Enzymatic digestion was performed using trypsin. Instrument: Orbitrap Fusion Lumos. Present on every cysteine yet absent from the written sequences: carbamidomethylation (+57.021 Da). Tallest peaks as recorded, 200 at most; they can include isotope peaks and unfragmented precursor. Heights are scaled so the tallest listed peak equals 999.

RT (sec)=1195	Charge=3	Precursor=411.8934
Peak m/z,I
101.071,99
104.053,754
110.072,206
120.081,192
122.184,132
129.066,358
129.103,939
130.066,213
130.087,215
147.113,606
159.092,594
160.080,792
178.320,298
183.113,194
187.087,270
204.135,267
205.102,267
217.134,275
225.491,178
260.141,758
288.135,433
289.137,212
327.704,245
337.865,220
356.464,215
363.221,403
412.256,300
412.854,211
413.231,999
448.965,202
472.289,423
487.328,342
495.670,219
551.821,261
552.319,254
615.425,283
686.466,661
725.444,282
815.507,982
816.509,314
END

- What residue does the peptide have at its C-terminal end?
  It is lysine (K).

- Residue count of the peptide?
  Residue count: 10.

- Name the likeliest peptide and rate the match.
  * MTWEAKVQLK (prob. 0.99)

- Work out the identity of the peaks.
  101.07 = Q immonium; 104.05 = M immonium; 129.10 = y1-H2O; 130.09 = y1-NH3; 147.11 = y1; 159.09 = W immonium; 205.10 = a2; 487.33 = y4; 551.82 = y9++; 552.32 = y9++ isotope; 615.43 = y5; 686.47 = y6; 815.51 = y7; 816.51 = y7 isotope

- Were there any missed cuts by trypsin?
  Missed cleavages: 1; C-terminal to K6.

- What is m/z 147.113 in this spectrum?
  Peak at m/z 147.113, assigned y1: the last residue (K), charge 1+.

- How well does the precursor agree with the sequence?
  From the calculated m/z, 411.8935, an error of -0.3 ppm follows.

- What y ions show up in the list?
  y1, y4, y5, y6, y7 and y9.